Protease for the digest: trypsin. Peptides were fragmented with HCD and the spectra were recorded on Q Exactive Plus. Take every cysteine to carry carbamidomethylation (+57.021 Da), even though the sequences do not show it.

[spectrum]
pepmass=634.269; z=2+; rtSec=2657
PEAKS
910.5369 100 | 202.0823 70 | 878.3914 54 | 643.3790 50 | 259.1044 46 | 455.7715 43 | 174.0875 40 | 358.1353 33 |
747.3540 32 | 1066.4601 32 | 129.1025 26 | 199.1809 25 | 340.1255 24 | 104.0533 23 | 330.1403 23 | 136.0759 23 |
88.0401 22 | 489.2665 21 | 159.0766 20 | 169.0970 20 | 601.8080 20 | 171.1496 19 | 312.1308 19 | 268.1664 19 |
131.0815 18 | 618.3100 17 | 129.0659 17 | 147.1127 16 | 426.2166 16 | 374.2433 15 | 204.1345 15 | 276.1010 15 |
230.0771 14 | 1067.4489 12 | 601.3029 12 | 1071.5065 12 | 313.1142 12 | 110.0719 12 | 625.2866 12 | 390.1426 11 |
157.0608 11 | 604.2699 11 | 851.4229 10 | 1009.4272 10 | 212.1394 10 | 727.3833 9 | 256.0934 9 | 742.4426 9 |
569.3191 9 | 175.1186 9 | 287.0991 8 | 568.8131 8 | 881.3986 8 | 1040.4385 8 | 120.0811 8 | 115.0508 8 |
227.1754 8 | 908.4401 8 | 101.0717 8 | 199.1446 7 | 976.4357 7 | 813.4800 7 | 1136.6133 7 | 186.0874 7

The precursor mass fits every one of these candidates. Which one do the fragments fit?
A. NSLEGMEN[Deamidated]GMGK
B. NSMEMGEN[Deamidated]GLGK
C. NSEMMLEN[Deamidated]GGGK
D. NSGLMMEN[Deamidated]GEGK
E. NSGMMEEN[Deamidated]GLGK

Option E: NSGMMEEN[Deamidated]GLGK.

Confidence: 99%
What each peak is:
| m/z | ion |
|---|---|
| 104.0533 | immonium M |
| 129.1025 | y1-H2O |
| 147.1127 | y1 |
| 174.0875 | a2 |
| 202.0823 | b2 |
| 204.1345 | y2 |
| 259.1044 | b3 |
| 276.1010 | internal SGM |
| 374.2433 | y4 |
| 390.1426 | b4 |
| 489.2665 | y5 |
| 618.3100 | y6 |
| 747.3540 | y7 |
| 878.3914 | y8 |
| 1009.4272 | y9 |
| 1066.4601 | y10 |